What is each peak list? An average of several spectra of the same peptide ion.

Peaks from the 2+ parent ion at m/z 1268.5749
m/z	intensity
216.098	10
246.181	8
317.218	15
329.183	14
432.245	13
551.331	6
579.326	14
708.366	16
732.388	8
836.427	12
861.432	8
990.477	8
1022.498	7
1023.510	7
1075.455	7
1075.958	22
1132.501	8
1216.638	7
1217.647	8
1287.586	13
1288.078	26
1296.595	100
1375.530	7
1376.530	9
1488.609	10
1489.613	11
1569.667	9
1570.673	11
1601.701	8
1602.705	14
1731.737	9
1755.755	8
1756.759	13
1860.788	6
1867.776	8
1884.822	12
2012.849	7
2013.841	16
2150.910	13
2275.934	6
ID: NTLLHEQWC(ph)DLLEENSVDAVK
Certainty: 99%
PTMs: phosphorylation on C9; Calculated monoisotopic mass: 2535.1353 Da; Share of listed intensity explained: 31%; Bond coverage: 13 of 20; Source protein: DNA-directed RNA polymerase subunit beta' (rpoC, P0A8T7); Position in protein: 861-881; Taxon: Escherichia coli; Residues whose order the peaks leave open: N1-T2, L4-H5, C9-D10, N15-V17, V20-K21
Assignments:
  216.098 b2
  246.181 y2
  317.218 y3
  329.183 b3
  432.245 y4
  551.331 a5
  579.326 b5
  708.366 b6
  732.388 y7
  836.427 b7
  861.432 y8
  990.477 y9
  1022.498 b8
  1023.510 b8 13C
  1216.638 y11
  1217.647 y11 13C

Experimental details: In terms of species, the sample is from Escherichia coli. Fragmentation | HCD.